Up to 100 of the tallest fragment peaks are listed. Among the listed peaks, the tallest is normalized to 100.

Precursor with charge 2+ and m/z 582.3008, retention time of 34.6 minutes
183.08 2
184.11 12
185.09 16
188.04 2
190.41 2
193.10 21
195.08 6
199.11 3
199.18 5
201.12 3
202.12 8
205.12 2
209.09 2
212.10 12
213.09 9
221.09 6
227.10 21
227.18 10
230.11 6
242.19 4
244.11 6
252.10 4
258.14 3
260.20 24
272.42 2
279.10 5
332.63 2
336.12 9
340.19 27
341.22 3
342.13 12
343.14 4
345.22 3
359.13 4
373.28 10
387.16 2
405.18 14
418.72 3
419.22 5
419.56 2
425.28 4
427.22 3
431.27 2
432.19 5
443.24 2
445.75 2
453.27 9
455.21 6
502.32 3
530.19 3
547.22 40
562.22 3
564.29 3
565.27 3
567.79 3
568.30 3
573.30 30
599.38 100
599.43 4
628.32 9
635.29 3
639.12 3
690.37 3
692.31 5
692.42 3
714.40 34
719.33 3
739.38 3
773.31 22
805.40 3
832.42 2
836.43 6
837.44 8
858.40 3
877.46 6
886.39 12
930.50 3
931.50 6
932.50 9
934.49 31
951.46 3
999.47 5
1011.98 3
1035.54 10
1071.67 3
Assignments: 260.20 y2; 373.28 y3; 502.32 y4; 599.38 y5; 714.40 y6; 877.46 y7; 934.49 y8; 1035.54 y9; 230.11 b2; 242.19 y2-H2O; 212.10 b2-H2O; 213.09 b2-NH3; 432.19 b4-H2O; 547.22 b5-H2O; 773.31 b7-H2O; 886.39 b8-H2O; 999.47 b9-H2O; 202.12 a2; 573.30 prec-H2O++; 193.10 internal GY-CO; 199.11 internal PE-CO; 199.18 internal IL-CO; 209.09 internal PE-H2O; 221.09 internal GY; 227.10 internal PE; 227.18 internal IL; 279.10 internal YD; 336.12 internal GYD; 340.19 internal PEI; 342.13 internal DPE; 453.27 internal PEIL; 455.21 internal DPEI
Putative peptide: QTGYDPEILK
Confidence: 0.99
Mods: none; Chemical formula: C52H82N12O18; Calculated mass: 1162.5870 Da; Intensity explained: 70%; Bond coverage: 8 of 9; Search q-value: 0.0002; Protein: ATP-dependent Clp protease ATP-binding subunit ClpX (clpX, Q8KFC3); Residues: 296-305; Organism: Chlorobaculum tepidum; Residues whose order the peaks leave open: L9-K10
Apparently also in the isolation window: GWDLGGAGAGM[+15.9949]R [z=2] - 244.11 b2; 359.13 b3; 635.29 y7; 692.31 y8; 805.40 y9

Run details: Sample from Chlorobaculum tepidum TLS. Conditions of this sample: material: extracellular sulfur globules; time: 20 hours post incubation. The digesting enzyme was trypsin. Peptides were fragmented with HCD.